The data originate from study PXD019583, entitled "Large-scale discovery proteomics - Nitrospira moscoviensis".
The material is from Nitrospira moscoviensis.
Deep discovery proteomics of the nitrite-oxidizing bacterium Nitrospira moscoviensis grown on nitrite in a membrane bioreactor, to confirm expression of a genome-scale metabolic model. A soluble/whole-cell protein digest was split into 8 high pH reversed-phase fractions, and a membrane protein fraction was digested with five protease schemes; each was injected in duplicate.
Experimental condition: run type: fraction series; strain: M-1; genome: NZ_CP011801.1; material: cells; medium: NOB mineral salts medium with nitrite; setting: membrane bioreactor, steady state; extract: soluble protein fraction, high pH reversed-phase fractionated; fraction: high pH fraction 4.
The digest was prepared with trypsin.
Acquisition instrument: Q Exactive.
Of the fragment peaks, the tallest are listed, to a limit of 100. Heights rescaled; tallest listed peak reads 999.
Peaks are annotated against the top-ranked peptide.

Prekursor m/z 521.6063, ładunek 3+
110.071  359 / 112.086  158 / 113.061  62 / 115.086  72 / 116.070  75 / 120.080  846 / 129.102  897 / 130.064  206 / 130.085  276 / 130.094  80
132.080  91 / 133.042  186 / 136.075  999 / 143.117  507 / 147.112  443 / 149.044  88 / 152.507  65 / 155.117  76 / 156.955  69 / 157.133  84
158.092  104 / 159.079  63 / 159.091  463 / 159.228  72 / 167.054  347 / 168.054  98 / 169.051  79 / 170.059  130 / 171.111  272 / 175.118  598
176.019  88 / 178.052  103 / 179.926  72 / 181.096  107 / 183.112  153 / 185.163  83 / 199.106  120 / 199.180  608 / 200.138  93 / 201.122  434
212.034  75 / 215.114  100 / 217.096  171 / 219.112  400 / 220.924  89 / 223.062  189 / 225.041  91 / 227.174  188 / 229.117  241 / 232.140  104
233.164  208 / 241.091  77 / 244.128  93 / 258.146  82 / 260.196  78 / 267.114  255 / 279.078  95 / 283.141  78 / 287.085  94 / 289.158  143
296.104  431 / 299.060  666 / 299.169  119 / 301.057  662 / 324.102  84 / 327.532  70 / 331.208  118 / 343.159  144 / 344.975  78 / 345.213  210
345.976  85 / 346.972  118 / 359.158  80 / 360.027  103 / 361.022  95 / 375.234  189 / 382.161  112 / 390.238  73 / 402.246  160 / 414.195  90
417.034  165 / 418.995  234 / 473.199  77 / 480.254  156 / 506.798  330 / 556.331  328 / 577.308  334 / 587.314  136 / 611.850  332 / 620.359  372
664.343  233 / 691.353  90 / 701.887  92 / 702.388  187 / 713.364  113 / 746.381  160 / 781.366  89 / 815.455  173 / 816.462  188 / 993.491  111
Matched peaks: 112.086 imm R-NH3; 133.042 a1; 136.075 imm Y; 158.092 y1-NH3; 175.118 y1; 296.104 a2; 324.102 b2; 375.234 y3; 506.798 y9++; 556.331 y10++; 587.314 y5; 611.850 y11-NH3++; 620.359 y11++; 701.887 y12++
Top hit: C[+57.0215]YQVGVIRPDSLR - secure, 99%
Chemical formula: C67H111N21O20S
Error: -4.1 ppm
Cleavages seen: 7 of 12
Species: Nitrospira moscoviensis
Measured neutral mass: 1561.797 Da